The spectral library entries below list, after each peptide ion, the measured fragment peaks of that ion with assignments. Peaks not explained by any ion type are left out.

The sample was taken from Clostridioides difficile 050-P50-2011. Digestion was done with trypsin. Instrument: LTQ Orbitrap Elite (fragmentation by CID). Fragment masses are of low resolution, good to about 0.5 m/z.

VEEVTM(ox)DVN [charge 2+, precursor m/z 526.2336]
1. 229.12 = 5 <b(2)>
2. 347.19 = 11 <y(3)>
3. 358.20 = 8 <b(3)>
4. 457.26 = 34 <b(4)>
5. 458.15 = 6 <b(4) isotope>
6. 494.35 = 34 <y(4)>
7. 540.26 = 5 <b(5)-H2O>
8. 558.33 = 9 <b(5)>
9. 595.25 = 47 <y(5)>
10. 596.22 = 4 <y(5) isotope>
11. 687.28 = 6 <b(6)-H2O>
12. 694.45 = 6 <y(6)>
13. 705.32 = 30 <b(6)>
14. 820.43 = 12 <b(7)>
15. 821.36 = 4 <b(7) isotope>
16. 901.48 = 10 <b(8)-H2O>
17. 919.39 = 100 <b(8)>
18. 920.44 = 11 <b(8) isotope>
Assignment confidence: 99%

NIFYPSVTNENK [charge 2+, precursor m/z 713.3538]
1. 228.18 = 7 <b(2)>
2. 347.35 = 3 <a(3)>
3. 357.16 = 4 <b(3)-H2O>
4. 375.17 = 28 <b(3)>
5. 376.26 = 5 <b(3) isotope>
6. 444.73 = 6 <y(8)++>
7. 504.40 = 5 <y(4)>
8. 510.30 = 7 <a(4)>
9. 538.29 = 19 <b(4)>
10. 539.33 = 5 <b(4) isotope>
11. 605.26 = 7 <y(5)>
12. 618.40 = 2 <b(5)-NH3>
13. 888.45 = 100 <y(8)>
14. 889.51 = 32 <y(8) isotope>
15. 1051.55 = 32 <y(9)>
16. 1052.60 = 14 <y(9) isotope>
17. 1198.59 = 41 <y(10)>
18. 1199.59 = 21 <y(10) isotope>
Assignment confidence: 99%

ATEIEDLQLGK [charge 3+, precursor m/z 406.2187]
1. 173.15 = 11 <b(2)>
2. 204.16 = 20 <y(2)>
3. 223.32 = 10 <y(4)++>
4. 272.56 = 27 <b(5)++>
5. 284.13 = 12 <b(3)-H2O>
6. 302.11 = 13 <b(3)>
7. 317.23 = 92 <y(3)>
8. 330.32 = 9 <b(6)++>
9. 337.31 = 52 <y(6)++>
10. 386.65 = 35 <b(7)++>
11. 392.87 = 29 <y(7)-H2O++>
12. 415.25 = 36 <b(4)>
13. 441.87 = 20 <b(8)-H2O++>
14. 445.30 = 100 <y(4)>
15. 446.31 = 16 <y(4) isotope>
16. 450.96 = 19 <b(8)++>
17. 458.41 = 13 <y(8)++>
18. 498.33 = 27 <b(9)-H2O++>
19. 522.96 = 17 <y(9)++>
20. 544.22 = 32 <b(5)>
21. 558.43 = 9 <y(5)>
22. 641.29 = 9 <b(6)-H2O>
23. 659.30 = 86 <b(6)>
24. 660.37 = 20 <b(6) isotope>
25. 673.42 = 37 <y(6)>
26. 772.46 = 9 <b(7)>
27. 900.56 = 16 <b(8)>
Assignment confidence: 99%